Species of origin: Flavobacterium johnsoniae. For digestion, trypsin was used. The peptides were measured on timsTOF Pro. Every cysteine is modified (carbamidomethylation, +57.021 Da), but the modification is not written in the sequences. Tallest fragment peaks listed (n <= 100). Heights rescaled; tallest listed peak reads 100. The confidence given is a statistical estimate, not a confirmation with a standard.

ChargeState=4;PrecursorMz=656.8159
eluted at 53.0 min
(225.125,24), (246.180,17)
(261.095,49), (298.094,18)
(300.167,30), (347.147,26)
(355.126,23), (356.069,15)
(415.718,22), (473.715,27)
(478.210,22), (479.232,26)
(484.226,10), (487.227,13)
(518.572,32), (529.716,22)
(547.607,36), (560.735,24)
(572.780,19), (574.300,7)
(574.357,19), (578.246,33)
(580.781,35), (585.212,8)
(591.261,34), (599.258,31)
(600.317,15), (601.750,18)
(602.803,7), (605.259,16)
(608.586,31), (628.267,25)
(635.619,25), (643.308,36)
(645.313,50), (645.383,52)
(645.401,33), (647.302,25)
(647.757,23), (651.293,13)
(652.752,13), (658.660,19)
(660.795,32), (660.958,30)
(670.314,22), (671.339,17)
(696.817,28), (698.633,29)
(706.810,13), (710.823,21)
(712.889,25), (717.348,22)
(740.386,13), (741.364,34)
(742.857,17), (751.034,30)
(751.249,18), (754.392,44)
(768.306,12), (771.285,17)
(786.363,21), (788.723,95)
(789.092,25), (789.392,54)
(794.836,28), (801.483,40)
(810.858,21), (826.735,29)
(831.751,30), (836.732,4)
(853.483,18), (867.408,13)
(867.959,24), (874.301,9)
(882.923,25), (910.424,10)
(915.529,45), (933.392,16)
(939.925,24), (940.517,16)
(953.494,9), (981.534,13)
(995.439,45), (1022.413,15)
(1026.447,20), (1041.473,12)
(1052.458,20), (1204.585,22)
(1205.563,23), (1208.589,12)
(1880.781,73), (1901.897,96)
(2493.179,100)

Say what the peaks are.
m/z 261.095: b2
m/z 487.227: internal TFTH
m/z 574.357: y5
m/z 602.803: y11²⁺
m/z 608.586: b15³⁺
m/z 645.401: y6
m/z 671.339: y12²⁺
m/z 710.823: b12²⁺
m/z 717.348: y19³⁺
m/z 741.364: y14-H2O²⁺
m/z 751.034: y20³⁺
m/z 788.723: y21³⁺
m/z 801.483: y8
m/z 831.751: y22³⁺
m/z 882.923: y16²⁺
m/z 915.529: y9
m/z 1204.585: y11
m/z 1880.781: b16
m/z 1901.897: y17
m/z 2493.179: y22

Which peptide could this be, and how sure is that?
MELTFTHHQSAHCENGVASNLLK
Confidence: almost certain

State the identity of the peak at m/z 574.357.
Ion: y5. m/z: 574.357. Corresponds to the last 5 residues (SNLLK), charge 1+.

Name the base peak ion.
m/z 2493.179 = y22; the last 22 residues (ELTFTHHQSAHCENGVASNLLK), charge 1+.

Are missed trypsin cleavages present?
There are none.

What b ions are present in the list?
b2, b12, b15 and b16.